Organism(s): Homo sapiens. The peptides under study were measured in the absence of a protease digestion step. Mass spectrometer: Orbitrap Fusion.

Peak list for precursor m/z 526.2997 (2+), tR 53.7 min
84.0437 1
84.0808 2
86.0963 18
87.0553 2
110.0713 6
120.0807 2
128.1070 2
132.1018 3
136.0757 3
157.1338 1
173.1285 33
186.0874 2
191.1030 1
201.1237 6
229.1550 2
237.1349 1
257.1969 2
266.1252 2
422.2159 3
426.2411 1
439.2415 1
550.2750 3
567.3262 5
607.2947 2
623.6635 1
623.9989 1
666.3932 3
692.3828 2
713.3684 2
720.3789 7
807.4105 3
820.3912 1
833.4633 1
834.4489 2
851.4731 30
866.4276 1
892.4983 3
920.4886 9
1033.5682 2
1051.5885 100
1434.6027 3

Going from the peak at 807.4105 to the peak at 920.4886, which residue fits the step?
The gap is 113.0781, which matches leucine or isoleucine (L/I), residue mass 113.0841.

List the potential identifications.
SIGQVHQGLL (prob. 99%)

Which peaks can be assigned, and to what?
1051.5885 = precursor, 173.1285 = a2, 851.4731 = y8, 86.0963 = imm L/I, 920.4886 = b9, 201.1237 = b2, 110.0713 = imm H, 567.3262 = y5, 132.1018 = y1, 807.4105 = b8, 666.3932 = y6, 422.2159 = int GQVH, 892.4983 = a9, 266.1252 = int HQ, 834.4489 = y8-17, 186.0874 = int GQ, 237.1349 = int VH, 84.0437 = imm Q-17, 426.2411 = y8^2

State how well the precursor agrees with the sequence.
Referenced to the computed m/z of 526.2984, the error is +2.5 ppm.

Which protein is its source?
Atypical kinase COQ8B, mitochondrial (COQ8B, Q96D53), residues 219 to 228.